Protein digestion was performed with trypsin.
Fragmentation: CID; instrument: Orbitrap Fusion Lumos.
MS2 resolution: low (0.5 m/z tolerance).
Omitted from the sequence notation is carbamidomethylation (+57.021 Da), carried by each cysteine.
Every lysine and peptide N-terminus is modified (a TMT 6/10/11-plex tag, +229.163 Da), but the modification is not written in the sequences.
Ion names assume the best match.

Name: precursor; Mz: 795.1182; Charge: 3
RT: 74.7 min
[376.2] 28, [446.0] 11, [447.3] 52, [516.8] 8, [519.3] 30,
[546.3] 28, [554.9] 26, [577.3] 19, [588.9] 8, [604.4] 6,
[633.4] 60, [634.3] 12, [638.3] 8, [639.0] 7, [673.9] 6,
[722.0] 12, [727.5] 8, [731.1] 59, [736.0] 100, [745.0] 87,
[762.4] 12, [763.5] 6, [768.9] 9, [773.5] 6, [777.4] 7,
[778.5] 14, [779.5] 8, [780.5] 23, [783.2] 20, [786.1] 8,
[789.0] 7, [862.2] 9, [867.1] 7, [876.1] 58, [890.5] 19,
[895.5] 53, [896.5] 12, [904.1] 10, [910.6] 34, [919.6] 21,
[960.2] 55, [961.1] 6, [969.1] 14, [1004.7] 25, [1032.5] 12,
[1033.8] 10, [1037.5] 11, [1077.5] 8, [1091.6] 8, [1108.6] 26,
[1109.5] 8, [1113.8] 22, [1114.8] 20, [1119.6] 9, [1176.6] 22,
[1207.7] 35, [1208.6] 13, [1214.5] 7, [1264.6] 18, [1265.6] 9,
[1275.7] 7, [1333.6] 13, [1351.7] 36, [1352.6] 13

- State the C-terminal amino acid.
  K, that is, lysine.

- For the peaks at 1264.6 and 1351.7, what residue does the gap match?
  A difference of 87.1 is observed; it matches serine (S), residue mass 87.0.

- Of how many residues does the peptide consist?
  18 residues.

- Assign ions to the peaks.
  376.2: y1 +K, 447.3: y2 +A, 546.3: y3 +V, 633.4: y4 +S, 895.5: y6 +VY, 1032.5: y7 +H, 516.8: y7(2+), 1119.6: y8 +S, 1176.6: y9 +G, 588.9: y9(2+), 1275.7: y10 +V, 638.3: y10(2+), 673.9: y11(2+) +A, 904.1: y15(2+), 577.3: b3 +SFI, 762.4: b5 +GQ, 890.5: b6 +Q, 1037.5: b7 +F, 519.3: b7(2+), 1108.6: b8 +A, 554.9: b8(2+), 1207.7: b9 +V, 604.4: b9(2+), 1264.6: b10 +G, 1351.7: b11 +S, 745.0: b12(2+) +H, 876.1: b14(2+) +VY, 919.6: b15(2+) +S, 969.1: b16(2+) +V, 1004.7: b17(2+) +A, 778.5: y5-H2O, 1091.6: b8-NH3, 736.0: b12-H2O(2+), 910.6: b15-H2O(2+), 763.5: b5 M+1, 896.5: y6 M+1, 1109.5: b8 M+1, 1208.6: b9 M+1, 1265.6: b10 M+1, 1352.6: b11 M+1

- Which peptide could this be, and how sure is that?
    SFIGQQFAVGSHVYSVAK	0.99

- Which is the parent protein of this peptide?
  Phosphoglucomutase-like protein 5 (PGM5, Q15124), residues 458 to 475.

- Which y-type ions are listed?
  y1, y2, y3, y4, y6, y7, y8, y9, y10, y11 and y15.

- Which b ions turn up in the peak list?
  b3, b5, b6, b7, b8, b9, b10, b11, b12, b14, b15, b16 and b17.